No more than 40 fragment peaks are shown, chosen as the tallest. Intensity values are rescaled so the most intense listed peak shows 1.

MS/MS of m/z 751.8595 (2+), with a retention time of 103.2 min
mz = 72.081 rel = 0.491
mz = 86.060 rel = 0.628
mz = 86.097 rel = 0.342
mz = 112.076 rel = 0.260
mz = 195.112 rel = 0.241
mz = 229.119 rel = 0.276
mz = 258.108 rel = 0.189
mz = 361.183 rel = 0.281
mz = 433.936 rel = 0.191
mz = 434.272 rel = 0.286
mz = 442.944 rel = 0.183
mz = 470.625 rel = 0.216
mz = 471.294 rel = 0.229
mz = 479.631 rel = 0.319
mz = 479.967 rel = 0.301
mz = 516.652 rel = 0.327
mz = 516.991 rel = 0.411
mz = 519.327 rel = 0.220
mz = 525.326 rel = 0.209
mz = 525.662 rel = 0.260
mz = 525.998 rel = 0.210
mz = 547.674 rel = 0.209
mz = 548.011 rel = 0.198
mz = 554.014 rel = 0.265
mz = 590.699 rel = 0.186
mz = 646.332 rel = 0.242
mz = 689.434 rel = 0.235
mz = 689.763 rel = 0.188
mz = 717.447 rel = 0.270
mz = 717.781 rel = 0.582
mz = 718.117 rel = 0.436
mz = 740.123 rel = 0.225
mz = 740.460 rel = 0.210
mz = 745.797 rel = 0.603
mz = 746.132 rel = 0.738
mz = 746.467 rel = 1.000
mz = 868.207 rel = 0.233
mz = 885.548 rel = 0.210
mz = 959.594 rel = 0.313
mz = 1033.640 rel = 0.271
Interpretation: none found
Measured neutral mass: 1501.704 Da

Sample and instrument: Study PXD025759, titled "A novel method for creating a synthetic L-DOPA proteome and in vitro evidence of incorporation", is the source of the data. The sample was prepared from Homo sapiens. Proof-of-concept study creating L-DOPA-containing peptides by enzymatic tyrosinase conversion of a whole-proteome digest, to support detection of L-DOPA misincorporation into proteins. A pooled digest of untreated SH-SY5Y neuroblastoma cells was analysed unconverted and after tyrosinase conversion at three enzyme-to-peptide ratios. Sample details: strain: SH-SY5Y; material: cell lysate tryptic digest (pooled, untreated cells); treatment: tyrosinase conversion; dose: tyrosinase:peptide 10:1. The proteins underwent trypsin digestion. Spectra from Q Exactive.